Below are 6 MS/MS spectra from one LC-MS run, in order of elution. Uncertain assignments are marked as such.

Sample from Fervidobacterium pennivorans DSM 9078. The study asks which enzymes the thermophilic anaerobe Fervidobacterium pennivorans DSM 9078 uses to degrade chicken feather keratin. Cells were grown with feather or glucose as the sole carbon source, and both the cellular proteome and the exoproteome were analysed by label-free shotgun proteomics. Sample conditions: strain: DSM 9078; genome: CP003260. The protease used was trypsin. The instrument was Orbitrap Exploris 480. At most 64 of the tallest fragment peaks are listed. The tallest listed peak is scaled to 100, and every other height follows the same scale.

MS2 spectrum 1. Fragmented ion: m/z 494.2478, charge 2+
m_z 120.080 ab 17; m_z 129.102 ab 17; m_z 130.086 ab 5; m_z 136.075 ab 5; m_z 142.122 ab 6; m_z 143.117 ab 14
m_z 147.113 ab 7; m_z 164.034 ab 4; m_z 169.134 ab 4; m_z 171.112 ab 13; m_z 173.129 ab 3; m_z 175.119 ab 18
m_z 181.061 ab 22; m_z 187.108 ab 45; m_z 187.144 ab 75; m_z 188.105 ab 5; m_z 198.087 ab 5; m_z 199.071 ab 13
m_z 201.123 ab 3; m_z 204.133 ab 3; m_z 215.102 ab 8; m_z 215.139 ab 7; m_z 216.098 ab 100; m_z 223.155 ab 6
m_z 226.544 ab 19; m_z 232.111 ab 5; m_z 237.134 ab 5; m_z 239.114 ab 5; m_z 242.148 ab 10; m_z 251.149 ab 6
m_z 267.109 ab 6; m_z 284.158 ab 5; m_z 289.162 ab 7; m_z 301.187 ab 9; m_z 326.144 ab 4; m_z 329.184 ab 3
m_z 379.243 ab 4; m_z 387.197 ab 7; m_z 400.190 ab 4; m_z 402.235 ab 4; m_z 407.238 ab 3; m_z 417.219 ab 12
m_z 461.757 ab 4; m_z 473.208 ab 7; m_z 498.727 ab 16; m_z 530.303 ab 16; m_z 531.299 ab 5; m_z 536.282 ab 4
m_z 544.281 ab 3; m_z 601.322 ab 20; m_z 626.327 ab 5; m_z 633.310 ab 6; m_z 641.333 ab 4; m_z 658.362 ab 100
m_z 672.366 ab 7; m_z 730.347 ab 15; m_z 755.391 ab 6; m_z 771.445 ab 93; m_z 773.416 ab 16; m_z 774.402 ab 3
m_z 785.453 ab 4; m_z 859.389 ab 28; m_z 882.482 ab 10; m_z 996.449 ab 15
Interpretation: DVFSHTPGK (90%)
Elemental formula: C44H66N12O14; Organism: Fervidobacterium pennivorans
Fragment matches:
m_z 120.080 ab 17 assignment F immonium; m_z 129.102 ab 17 assignment y1-H2O; m_z 130.086 ab 5 assignment y1-NH3; m_z 136.075 ab 5 assignment ?; m_z 142.122 ab 6 assignment ?; m_z 143.117 ab 14 assignment ?
m_z 147.113 ab 7 assignment y1; m_z 164.034 ab 4 assignment ?; m_z 169.134 ab 4 assignment ?; m_z 171.112 ab 13 assignment ?; m_z 173.129 ab 3 assignment ?; m_z 175.119 ab 18 assignment ?
m_z 181.061 ab 22 assignment ?; m_z 187.108 ab 45 assignment a2; m_z 187.144 ab 75 assignment ?; m_z 188.105 ab 5 assignment ?; m_z 198.087 ab 5 assignment ?; m_z 199.071 ab 13 assignment ?
m_z 201.123 ab 3 assignment ?; m_z 204.133 ab 3 assignment y2; m_z 215.102 ab 8 assignment b2; m_z 215.139 ab 7 assignment ?; m_z 216.098 ab 100 assignment ?; m_z 223.155 ab 6 assignment ?
m_z 226.544 ab 19 assignment ?; m_z 232.111 ab 5 assignment ?; m_z 237.134 ab 5 assignment ?; m_z 239.114 ab 5 assignment ?; m_z 242.148 ab 10 assignment ?; m_z 251.149 ab 6 assignment ?
m_z 267.109 ab 6 assignment ?; m_z 284.158 ab 5 assignment y3-NH3; m_z 289.162 ab 7 assignment ?; m_z 301.187 ab 9 assignment y3; m_z 326.144 ab 4 assignment ?; m_z 329.184 ab 3 assignment ?
m_z 379.243 ab 4 assignment ?; m_z 387.197 ab 7 assignment y7++; m_z 400.190 ab 4 assignment ?; m_z 402.235 ab 4 assignment y4; m_z 407.238 ab 3 assignment ?; m_z 417.219 ab 12 assignment ?
m_z 461.757 ab 4 assignment ?; m_z 473.208 ab 7 assignment ?; m_z 498.727 ab 16 assignment ?; m_z 530.303 ab 16 assignment ?; m_z 531.299 ab 5 assignment ?; m_z 536.282 ab 4 assignment ?
m_z 544.281 ab 3 assignment ?; m_z 601.322 ab 20 assignment ?; m_z 626.327 ab 5 assignment y6; m_z 633.310 ab 6 assignment ?; m_z 641.333 ab 4 assignment ?; m_z 658.362 ab 100 assignment ?
m_z 672.366 ab 7 assignment ?; m_z 730.347 ab 15 assignment ?; m_z 755.391 ab 6 assignment y7-H2O; m_z 771.445 ab 93 assignment ?; m_z 773.416 ab 16 assignment ?; m_z 774.402 ab 3 assignment ?
m_z 785.453 ab 4 assignment ?; m_z 859.389 ab 28 assignment ?; m_z 882.482 ab 10 assignment ?; m_z 996.449 ab 15 assignment ?

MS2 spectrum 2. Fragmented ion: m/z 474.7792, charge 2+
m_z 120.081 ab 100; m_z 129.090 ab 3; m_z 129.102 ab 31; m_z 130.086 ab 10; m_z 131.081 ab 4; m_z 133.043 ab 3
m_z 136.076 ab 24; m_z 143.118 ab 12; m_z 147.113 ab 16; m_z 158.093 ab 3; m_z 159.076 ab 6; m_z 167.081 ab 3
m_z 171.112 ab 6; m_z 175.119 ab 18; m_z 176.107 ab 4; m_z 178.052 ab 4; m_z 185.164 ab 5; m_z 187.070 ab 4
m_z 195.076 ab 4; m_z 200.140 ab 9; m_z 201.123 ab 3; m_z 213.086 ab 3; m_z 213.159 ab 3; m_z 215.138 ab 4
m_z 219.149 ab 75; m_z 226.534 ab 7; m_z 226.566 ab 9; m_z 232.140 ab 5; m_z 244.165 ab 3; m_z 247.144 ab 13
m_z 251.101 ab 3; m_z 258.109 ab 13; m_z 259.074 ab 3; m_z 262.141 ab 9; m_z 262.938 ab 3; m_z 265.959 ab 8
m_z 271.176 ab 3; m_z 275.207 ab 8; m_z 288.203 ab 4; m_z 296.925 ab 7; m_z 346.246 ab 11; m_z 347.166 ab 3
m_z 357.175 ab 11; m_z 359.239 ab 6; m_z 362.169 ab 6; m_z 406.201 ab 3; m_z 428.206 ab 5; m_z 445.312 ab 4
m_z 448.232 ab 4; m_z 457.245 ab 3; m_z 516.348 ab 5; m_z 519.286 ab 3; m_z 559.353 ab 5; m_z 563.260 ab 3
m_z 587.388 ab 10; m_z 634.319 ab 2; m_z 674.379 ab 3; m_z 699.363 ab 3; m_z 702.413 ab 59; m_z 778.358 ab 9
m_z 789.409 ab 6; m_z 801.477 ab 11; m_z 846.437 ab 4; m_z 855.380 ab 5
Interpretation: FVDAAVAKK (99%)
Elemental formula: C44H73N11O12; Organism: Fervidobacterium pennivorans
Fragment matches:
m_z 120.081 ab 100 assignment F immonium; m_z 129.090 ab 3 assignment ?; m_z 129.102 ab 31 assignment y1-H2O; m_z 130.086 ab 10 assignment y1-NH3; m_z 131.081 ab 4 assignment ?; m_z 133.043 ab 3 assignment ?
m_z 136.076 ab 24 assignment ?; m_z 143.118 ab 12 assignment int AV-CO; m_z 147.113 ab 16 assignment y1; m_z 158.093 ab 3 assignment ?; m_z 159.076 ab 6 assignment int DA-CO; m_z 167.081 ab 3 assignment ?
m_z 171.112 ab 6 assignment int AV; m_z 175.119 ab 18 assignment ?; m_z 176.107 ab 4 assignment ?; m_z 178.052 ab 4 assignment ?; m_z 185.164 ab 5 assignment ?; m_z 187.070 ab 4 assignment int DA
m_z 195.076 ab 4 assignment ?; m_z 200.140 ab 9 assignment int AK; m_z 201.123 ab 3 assignment ?; m_z 213.086 ab 3 assignment ?; m_z 213.159 ab 3 assignment ?; m_z 215.138 ab 4 assignment ?
m_z 219.149 ab 75 assignment a2; m_z 226.534 ab 7 assignment ?; m_z 226.566 ab 9 assignment ?; m_z 232.140 ab 5 assignment ?; m_z 244.165 ab 3 assignment ?; m_z 247.144 ab 13 assignment b2
m_z 251.101 ab 3 assignment ?; m_z 258.109 ab 13 assignment int DAA; m_z 259.074 ab 3 assignment ?; m_z 262.141 ab 9 assignment ?; m_z 262.938 ab 3 assignment ?; m_z 265.959 ab 8 assignment ?
m_z 271.176 ab 3 assignment ?; m_z 275.207 ab 8 assignment y2; m_z 288.203 ab 4 assignment ?; m_z 296.925 ab 7 assignment ?; m_z 346.246 ab 11 assignment y3; m_z 347.166 ab 3 assignment ?
m_z 357.175 ab 11 assignment int VDAA; m_z 359.239 ab 6 assignment ?; m_z 362.169 ab 6 assignment b3; m_z 406.201 ab 3 assignment ?; m_z 428.206 ab 5 assignment ?; m_z 445.312 ab 4 assignment y4
m_z 448.232 ab 4 assignment ?; m_z 457.245 ab 3 assignment ?; m_z 516.348 ab 5 assignment y5; m_z 519.286 ab 3 assignment ?; m_z 559.353 ab 5 assignment ?; m_z 563.260 ab 3 assignment ?
m_z 587.388 ab 10 assignment y6; m_z 634.319 ab 2 assignment ?; m_z 674.379 ab 3 assignment ?; m_z 699.363 ab 3 assignment ?; m_z 702.413 ab 59 assignment y7; m_z 778.358 ab 9 assignment ?
m_z 789.409 ab 6 assignment ?; m_z 801.477 ab 11 assignment y8; m_z 846.437 ab 4 assignment ?; m_z 855.380 ab 5 assignment ?

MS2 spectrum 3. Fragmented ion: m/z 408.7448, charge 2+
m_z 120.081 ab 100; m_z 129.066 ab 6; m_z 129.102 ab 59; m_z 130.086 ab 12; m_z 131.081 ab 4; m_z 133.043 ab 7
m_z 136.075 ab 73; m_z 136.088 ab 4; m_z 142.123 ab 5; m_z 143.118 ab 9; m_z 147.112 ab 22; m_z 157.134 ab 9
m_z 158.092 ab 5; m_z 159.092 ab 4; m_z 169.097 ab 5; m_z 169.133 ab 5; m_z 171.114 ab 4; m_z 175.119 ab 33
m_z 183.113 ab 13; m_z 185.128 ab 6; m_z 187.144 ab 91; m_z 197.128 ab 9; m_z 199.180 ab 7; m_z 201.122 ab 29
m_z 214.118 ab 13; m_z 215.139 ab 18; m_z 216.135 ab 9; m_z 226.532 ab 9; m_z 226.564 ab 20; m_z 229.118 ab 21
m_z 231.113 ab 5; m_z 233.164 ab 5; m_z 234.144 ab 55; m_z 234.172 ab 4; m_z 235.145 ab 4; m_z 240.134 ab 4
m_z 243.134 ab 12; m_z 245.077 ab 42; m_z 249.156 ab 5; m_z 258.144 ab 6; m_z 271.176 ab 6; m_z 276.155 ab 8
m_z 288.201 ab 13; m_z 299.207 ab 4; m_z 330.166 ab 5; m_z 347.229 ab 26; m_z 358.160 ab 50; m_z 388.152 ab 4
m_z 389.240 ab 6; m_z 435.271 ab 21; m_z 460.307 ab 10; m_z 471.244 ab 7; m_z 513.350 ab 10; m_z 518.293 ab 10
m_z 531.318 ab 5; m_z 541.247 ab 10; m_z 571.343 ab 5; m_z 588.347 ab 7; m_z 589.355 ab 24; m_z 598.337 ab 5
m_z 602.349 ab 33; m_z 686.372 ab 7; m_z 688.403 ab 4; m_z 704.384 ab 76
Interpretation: TIAAALEK (75%) or INEILSK (5%) or none of these (20%)
More than one sequence is compatible with the scan.
Fragment matches under the best match:
m_z 120.081 ab 100 assignment ?; m_z 129.066 ab 6 assignment ?; m_z 129.102 ab 59 assignment y1-H2O; m_z 130.086 ab 12 assignment y1-NH3; m_z 131.081 ab 4 assignment ?; m_z 133.043 ab 7 assignment ?
m_z 136.075 ab 73 assignment ?; m_z 136.088 ab 4 assignment ?; m_z 142.123 ab 5 assignment ?; m_z 143.118 ab 9 assignment ?; m_z 147.112 ab 22 assignment y1; m_z 157.134 ab 9 assignment ?
m_z 158.092 ab 5 assignment ?; m_z 159.092 ab 4 assignment ?; m_z 169.097 ab 5 assignment ?; m_z 169.133 ab 5 assignment ?; m_z 171.114 ab 4 assignment ?; m_z 175.119 ab 33 assignment ?
m_z 183.113 ab 13 assignment ?; m_z 185.128 ab 6 assignment ?; m_z 187.144 ab 91 assignment a2; m_z 197.128 ab 9 assignment b2-H2O; m_z 199.180 ab 7 assignment ?; m_z 201.122 ab 29 assignment ?
m_z 214.118 ab 13 assignment ?; m_z 215.139 ab 18 assignment b2; m_z 216.135 ab 9 assignment ?; m_z 226.532 ab 9 assignment ?; m_z 226.564 ab 20 assignment ?; m_z 229.118 ab 21 assignment ?
m_z 231.113 ab 5 assignment ?; m_z 233.164 ab 5 assignment ?; m_z 234.144 ab 55 assignment ?; m_z 234.172 ab 4 assignment ?; m_z 235.145 ab 4 assignment ?; m_z 240.134 ab 4 assignment ?
m_z 243.134 ab 12 assignment ?; m_z 245.077 ab 42 assignment ?; m_z 249.156 ab 5 assignment ?; m_z 258.144 ab 6 assignment y2-H2O; m_z 271.176 ab 6 assignment ?; m_z 276.155 ab 8 assignment y2
m_z 288.201 ab 13 assignment ?; m_z 299.207 ab 4 assignment ?; m_z 330.166 ab 5 assignment ?; m_z 347.229 ab 26 assignment ?; m_z 358.160 ab 50 assignment ?; m_z 388.152 ab 4 assignment ?
m_z 389.240 ab 6 assignment y3; m_z 435.271 ab 21 assignment ?; m_z 460.307 ab 10 assignment ?; m_z 471.244 ab 7 assignment ?; m_z 513.350 ab 10 assignment ?; m_z 518.293 ab 10 assignment ?
m_z 531.318 ab 5 assignment y5; m_z 541.247 ab 10 assignment ?; m_z 571.343 ab 5 assignment ?; m_z 588.347 ab 7 assignment ?; m_z 589.355 ab 24 assignment ?; m_z 598.337 ab 5 assignment ?
m_z 602.349 ab 33 assignment y6; m_z 686.372 ab 7 assignment ?; m_z 688.403 ab 4 assignment ?; m_z 704.384 ab 76 assignment ?

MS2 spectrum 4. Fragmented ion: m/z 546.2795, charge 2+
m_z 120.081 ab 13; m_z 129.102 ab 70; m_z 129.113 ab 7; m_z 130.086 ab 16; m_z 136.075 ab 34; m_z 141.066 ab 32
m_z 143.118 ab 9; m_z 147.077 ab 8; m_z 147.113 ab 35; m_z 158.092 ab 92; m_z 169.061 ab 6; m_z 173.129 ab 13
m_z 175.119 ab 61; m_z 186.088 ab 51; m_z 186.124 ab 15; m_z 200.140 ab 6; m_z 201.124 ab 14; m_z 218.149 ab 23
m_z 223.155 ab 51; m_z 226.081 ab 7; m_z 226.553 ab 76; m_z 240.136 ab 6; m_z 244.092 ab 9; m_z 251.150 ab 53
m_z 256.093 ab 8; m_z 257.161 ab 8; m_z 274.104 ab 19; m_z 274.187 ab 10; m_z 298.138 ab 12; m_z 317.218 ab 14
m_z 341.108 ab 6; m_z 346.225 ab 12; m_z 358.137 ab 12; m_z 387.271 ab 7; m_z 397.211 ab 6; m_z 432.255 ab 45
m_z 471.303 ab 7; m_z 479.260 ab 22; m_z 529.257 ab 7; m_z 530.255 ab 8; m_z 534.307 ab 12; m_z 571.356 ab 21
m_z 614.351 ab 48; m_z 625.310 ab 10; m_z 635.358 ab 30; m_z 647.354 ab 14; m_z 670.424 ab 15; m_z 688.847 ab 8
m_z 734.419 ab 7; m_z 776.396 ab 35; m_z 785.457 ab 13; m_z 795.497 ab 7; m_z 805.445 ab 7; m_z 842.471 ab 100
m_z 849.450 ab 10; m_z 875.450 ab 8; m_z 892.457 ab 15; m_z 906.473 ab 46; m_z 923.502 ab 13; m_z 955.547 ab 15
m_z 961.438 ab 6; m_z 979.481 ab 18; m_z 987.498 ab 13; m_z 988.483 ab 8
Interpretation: NAGDVTM[Oxidation]IVR (99%)
Elemental formula: C44H78N14O16S; Organism: Fervidobacterium pennivorans
Fragment matches:
m_z 120.081 ab 13 assignment ?; m_z 129.102 ab 70 assignment ?; m_z 129.113 ab 7 assignment R immonium; m_z 130.086 ab 16 assignment ?; m_z 136.075 ab 34 assignment ?; m_z 141.066 ab 32 assignment ?
m_z 143.118 ab 9 assignment ?; m_z 147.077 ab 8 assignment ?; m_z 147.113 ab 35 assignment ?; m_z 158.092 ab 92 assignment a2; m_z 169.061 ab 6 assignment b2-NH3; m_z 173.129 ab 13 assignment ?
m_z 175.119 ab 61 assignment y1; m_z 186.088 ab 51 assignment b2; m_z 186.124 ab 15 assignment ?; m_z 200.140 ab 6 assignment ?; m_z 201.124 ab 14 assignment ?; m_z 218.149 ab 23 assignment ?
m_z 223.155 ab 51 assignment ?; m_z 226.081 ab 7 assignment b3-NH3; m_z 226.553 ab 76 assignment ?; m_z 240.136 ab 6 assignment ?; m_z 244.092 ab 9 assignment int AGD; m_z 251.150 ab 53 assignment ?
m_z 256.093 ab 8 assignment ?; m_z 257.161 ab 8 assignment y2-NH3; m_z 274.104 ab 19 assignment ?; m_z 274.187 ab 10 assignment y2; m_z 298.138 ab 12 assignment ?; m_z 317.218 ab 14 assignment ?
m_z 341.108 ab 6 assignment b4-NH3; m_z 346.225 ab 12 assignment ?; m_z 358.137 ab 12 assignment b4; m_z 387.271 ab 7 assignment y3; m_z 397.211 ab 6 assignment ?; m_z 432.255 ab 45 assignment ?
m_z 471.303 ab 7 assignment ?; m_z 479.260 ab 22 assignment ?; m_z 529.257 ab 7 assignment ?; m_z 530.255 ab 8 assignment ?; m_z 534.307 ab 12 assignment y4; m_z 571.356 ab 21 assignment y5-CH4SO
m_z 614.351 ab 48 assignment ?; m_z 625.310 ab 10 assignment ?; m_z 635.358 ab 30 assignment y5; m_z 647.354 ab 14 assignment ?; m_z 670.424 ab 15 assignment y6-CH4SO; m_z 688.847 ab 8 assignment ?
m_z 734.419 ab 7 assignment y6; m_z 776.396 ab 35 assignment ?; m_z 785.457 ab 13 assignment y7-CH4SO; m_z 795.497 ab 7 assignment ?; m_z 805.445 ab 7 assignment ?; m_z 842.471 ab 100 assignment y8-CH4SO
m_z 849.450 ab 10 assignment y7; m_z 875.450 ab 8 assignment ?; m_z 892.457 ab 15 assignment ?; m_z 906.473 ab 46 assignment y8; m_z 923.502 ab 13 assignment ?; m_z 955.547 ab 15 assignment ?
m_z 961.438 ab 6 assignment ?; m_z 979.481 ab 18 assignment ?; m_z 987.498 ab 13 assignment ?; m_z 988.483 ab 8 assignment ?

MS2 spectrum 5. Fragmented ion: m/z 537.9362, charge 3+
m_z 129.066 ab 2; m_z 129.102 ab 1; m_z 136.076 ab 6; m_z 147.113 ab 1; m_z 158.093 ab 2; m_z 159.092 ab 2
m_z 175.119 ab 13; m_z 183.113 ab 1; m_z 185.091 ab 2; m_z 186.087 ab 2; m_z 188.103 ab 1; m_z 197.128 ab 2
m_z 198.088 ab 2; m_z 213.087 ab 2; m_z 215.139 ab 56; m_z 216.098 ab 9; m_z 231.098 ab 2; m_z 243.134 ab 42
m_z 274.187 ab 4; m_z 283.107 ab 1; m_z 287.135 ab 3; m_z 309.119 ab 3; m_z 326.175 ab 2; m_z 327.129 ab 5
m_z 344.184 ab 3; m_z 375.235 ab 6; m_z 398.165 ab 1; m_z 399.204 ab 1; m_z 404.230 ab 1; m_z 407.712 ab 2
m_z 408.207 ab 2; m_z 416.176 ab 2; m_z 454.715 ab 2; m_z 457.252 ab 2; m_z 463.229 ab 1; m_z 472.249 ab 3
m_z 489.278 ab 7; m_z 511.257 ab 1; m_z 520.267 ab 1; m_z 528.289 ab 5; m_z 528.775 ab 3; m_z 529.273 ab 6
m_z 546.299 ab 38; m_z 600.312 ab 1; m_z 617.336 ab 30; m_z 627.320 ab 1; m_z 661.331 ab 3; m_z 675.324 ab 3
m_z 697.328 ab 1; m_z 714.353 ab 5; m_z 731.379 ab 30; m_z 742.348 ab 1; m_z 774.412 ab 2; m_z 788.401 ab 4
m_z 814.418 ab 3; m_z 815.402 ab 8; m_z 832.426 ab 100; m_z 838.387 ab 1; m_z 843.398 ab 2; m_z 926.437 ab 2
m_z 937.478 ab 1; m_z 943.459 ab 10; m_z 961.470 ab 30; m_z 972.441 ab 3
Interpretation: RAQTAM[Oxidation]YIEQWAK (90%)
Elemental formula: C71H110N20O21S; Organism: Fervidobacterium pennivorans
Fragment matches:
m_z 129.066 ab 2 assignment ?; m_z 129.102 ab 1 assignment y1-H2O; m_z 136.076 ab 6 assignment Y immonium; m_z 147.113 ab 1 assignment y1; m_z 158.093 ab 2 assignment ?; m_z 159.092 ab 2 assignment W immonium
m_z 175.119 ab 13 assignment ?; m_z 183.113 ab 1 assignment ?; m_z 185.091 ab 2 assignment ?; m_z 186.087 ab 2 assignment ?; m_z 188.103 ab 1 assignment ?; m_z 197.128 ab 2 assignment ?
m_z 198.088 ab 2 assignment ?; m_z 213.087 ab 2 assignment ?; m_z 215.139 ab 56 assignment ?; m_z 216.098 ab 9 assignment ?; m_z 231.098 ab 2 assignment ?; m_z 243.134 ab 42 assignment ?
m_z 274.187 ab 4 assignment ?; m_z 283.107 ab 1 assignment ?; m_z 287.135 ab 3 assignment ?; m_z 309.119 ab 3 assignment ?; m_z 326.175 ab 2 assignment ?; m_z 327.129 ab 5 assignment ?
m_z 344.184 ab 3 assignment ?; m_z 375.235 ab 6 assignment ?; m_z 398.165 ab 1 assignment ?; m_z 399.204 ab 1 assignment ?; m_z 404.230 ab 1 assignment y3; m_z 407.712 ab 2 assignment ?
m_z 408.207 ab 2 assignment ?; m_z 416.176 ab 2 assignment ?; m_z 454.715 ab 2 assignment ?; m_z 457.252 ab 2 assignment b4; m_z 463.229 ab 1 assignment ?; m_z 472.249 ab 3 assignment ?
m_z 489.278 ab 7 assignment ?; m_z 511.257 ab 1 assignment b5-NH3; m_z 520.267 ab 1 assignment ?; m_z 528.289 ab 5 assignment b5; m_z 528.775 ab 3 assignment ?; m_z 529.273 ab 6 assignment ?
m_z 546.299 ab 38 assignment ?; m_z 600.312 ab 1 assignment ?; m_z 617.336 ab 30 assignment ?; m_z 627.320 ab 1 assignment ?; m_z 661.331 ab 3 assignment y5; m_z 675.324 ab 3 assignment b6
m_z 697.328 ab 1 assignment ?; m_z 714.353 ab 5 assignment ?; m_z 731.379 ab 30 assignment ?; m_z 742.348 ab 1 assignment ?; m_z 774.412 ab 2 assignment y6; m_z 788.401 ab 4 assignment ?
m_z 814.418 ab 3 assignment ?; m_z 815.402 ab 8 assignment ?; m_z 832.426 ab 100 assignment ?; m_z 838.387 ab 1 assignment b7; m_z 843.398 ab 2 assignment ?; m_z 926.437 ab 2 assignment ?
m_z 937.478 ab 1 assignment y7; m_z 943.459 ab 10 assignment ?; m_z 961.470 ab 30 assignment ?; m_z 972.441 ab 3 assignment ?

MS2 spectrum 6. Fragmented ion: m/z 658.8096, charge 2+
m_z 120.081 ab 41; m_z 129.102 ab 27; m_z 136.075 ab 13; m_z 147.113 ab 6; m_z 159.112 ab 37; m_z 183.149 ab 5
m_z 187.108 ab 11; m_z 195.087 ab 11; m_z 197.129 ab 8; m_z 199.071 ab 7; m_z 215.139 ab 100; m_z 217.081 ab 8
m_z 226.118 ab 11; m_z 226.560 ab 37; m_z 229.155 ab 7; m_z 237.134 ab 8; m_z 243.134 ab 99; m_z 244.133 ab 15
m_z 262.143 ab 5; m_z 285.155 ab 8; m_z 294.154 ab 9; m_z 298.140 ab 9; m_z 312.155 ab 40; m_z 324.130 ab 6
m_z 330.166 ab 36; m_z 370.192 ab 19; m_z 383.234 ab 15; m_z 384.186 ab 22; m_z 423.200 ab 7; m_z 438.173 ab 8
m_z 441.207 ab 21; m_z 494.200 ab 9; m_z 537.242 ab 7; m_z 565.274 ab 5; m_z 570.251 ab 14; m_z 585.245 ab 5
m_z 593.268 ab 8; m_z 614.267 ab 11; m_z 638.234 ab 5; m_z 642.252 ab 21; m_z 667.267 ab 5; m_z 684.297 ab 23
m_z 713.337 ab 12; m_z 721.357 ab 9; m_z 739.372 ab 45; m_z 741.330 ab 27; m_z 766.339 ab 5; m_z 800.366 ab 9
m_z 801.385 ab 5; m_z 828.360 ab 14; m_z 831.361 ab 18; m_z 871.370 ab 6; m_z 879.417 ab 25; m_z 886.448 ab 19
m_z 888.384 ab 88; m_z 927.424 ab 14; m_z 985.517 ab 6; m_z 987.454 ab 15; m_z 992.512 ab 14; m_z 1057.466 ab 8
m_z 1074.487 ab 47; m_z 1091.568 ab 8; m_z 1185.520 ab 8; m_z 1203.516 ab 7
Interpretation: LESVGFNEGHVE (99%)
Elemental formula: C57H85N15O21; Organism: Fervidobacterium pennivorans
Fragment matches:
m_z 120.081 ab 41 assignment F immonium; m_z 129.102 ab 27 assignment ?; m_z 136.075 ab 13 assignment ?; m_z 147.113 ab 6 assignment ?; m_z 159.112 ab 37 assignment int SV-CO; m_z 183.149 ab 5 assignment ?
m_z 187.108 ab 11 assignment int SV; m_z 195.087 ab 11 assignment int GH; m_z 197.129 ab 8 assignment ?; m_z 199.071 ab 7 assignment int ES-H2O; m_z 215.139 ab 100 assignment a2; m_z 217.081 ab 8 assignment int ES
m_z 226.118 ab 11 assignment ?; m_z 226.560 ab 37 assignment ?; m_z 229.155 ab 7 assignment ?; m_z 237.134 ab 8 assignment int HV; m_z 243.134 ab 99 assignment b2; m_z 244.133 ab 15 assignment ?
m_z 262.143 ab 5 assignment ?; m_z 285.155 ab 8 assignment ?; m_z 294.154 ab 9 assignment int GHV; m_z 298.140 ab 9 assignment ?; m_z 312.155 ab 40 assignment b3-H2O; m_z 324.130 ab 6 assignment int EGH
m_z 330.166 ab 36 assignment b3; m_z 370.192 ab 19 assignment ?; m_z 383.234 ab 15 assignment ?; m_z 384.186 ab 22 assignment y3; m_z 423.200 ab 7 assignment y4-H2O; m_z 438.173 ab 8 assignment int NEGH
m_z 441.207 ab 21 assignment y4; m_z 494.200 ab 9 assignment ?; m_z 537.242 ab 7 assignment ?; m_z 565.274 ab 5 assignment ?; m_z 570.251 ab 14 assignment y5; m_z 585.245 ab 5 assignment ?
m_z 593.268 ab 8 assignment y11-H2O++; m_z 614.267 ab 11 assignment ?; m_z 638.234 ab 5 assignment ?; m_z 642.252 ab 21 assignment ?; m_z 667.267 ab 5 assignment y6-NH3; m_z 684.297 ab 23 assignment y6
m_z 713.337 ab 12 assignment ?; m_z 721.357 ab 9 assignment ?; m_z 739.372 ab 45 assignment ?; m_z 741.330 ab 27 assignment ?; m_z 766.339 ab 5 assignment ?; m_z 800.366 ab 9 assignment ?
m_z 801.385 ab 5 assignment ?; m_z 828.360 ab 14 assignment ?; m_z 831.361 ab 18 assignment y7; m_z 871.370 ab 6 assignment y8-NH3; m_z 879.417 ab 25 assignment ?; m_z 886.448 ab 19 assignment ?
m_z 888.384 ab 88 assignment y8; m_z 927.424 ab 14 assignment ?; m_z 985.517 ab 6 assignment ?; m_z 987.454 ab 15 assignment y9; m_z 992.512 ab 14 assignment ?; m_z 1057.466 ab 8 assignment y10-NH3
m_z 1074.487 ab 47 assignment y10; m_z 1091.568 ab 8 assignment ?; m_z 1185.520 ab 8 assignment y11-H2O; m_z 1203.516 ab 7 assignment y11